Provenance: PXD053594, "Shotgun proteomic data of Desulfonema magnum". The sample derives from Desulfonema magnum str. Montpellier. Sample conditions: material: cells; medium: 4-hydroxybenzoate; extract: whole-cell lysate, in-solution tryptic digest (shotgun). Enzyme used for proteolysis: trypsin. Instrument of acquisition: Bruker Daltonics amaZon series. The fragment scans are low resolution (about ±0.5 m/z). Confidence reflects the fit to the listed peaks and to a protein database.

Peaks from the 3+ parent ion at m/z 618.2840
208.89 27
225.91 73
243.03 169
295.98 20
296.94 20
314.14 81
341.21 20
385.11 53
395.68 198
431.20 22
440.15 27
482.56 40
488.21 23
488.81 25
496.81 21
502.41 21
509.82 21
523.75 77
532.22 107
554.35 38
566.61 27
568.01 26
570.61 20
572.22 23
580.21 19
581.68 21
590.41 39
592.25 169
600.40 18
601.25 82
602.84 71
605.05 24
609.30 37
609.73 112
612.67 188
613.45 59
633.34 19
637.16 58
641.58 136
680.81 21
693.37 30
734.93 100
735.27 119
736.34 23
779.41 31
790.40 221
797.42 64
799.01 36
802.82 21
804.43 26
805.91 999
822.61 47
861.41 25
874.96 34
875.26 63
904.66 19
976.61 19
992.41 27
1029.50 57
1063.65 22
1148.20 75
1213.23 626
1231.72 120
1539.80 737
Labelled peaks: 693.37: y6, 790.40: y7 +P, 592.25: y11++, 641.58: y12++ +V, 735.27: y13++ +W, 1539.80: y14 +A, 805.91: y15++ +A, 243.03: b2 +NQ, 314.14: b3 +A, 385.11: b4 +A, 992.41: b9, 496.81: b9++, 1063.65: b10 +A, 532.22: b10++, 1029.50: y10-NH3, 554.35: b5-NH3, 779.41: a7, 395.68: y7++ or y11+++, 612.67: prec-H2O+++
Peptide call: NQAAWVHANAPDMATQK
Match confidence: 0.99
Modified residues: none
Chemical formula: C79H121N25O25S
Calculated monoisotopic mass: 1851.8686 Da
Mass error: -20.7 ppm
Share of listed intensity explained: 59%
Source protein: 4Fe-4S dicluster domain-containing protein (dnm_036620, A0A975GP77)
Residues: 497-513
Neutral mass: 1851.830 Da
Order taken from the database: N1-Q2, H7-N9, D12-K17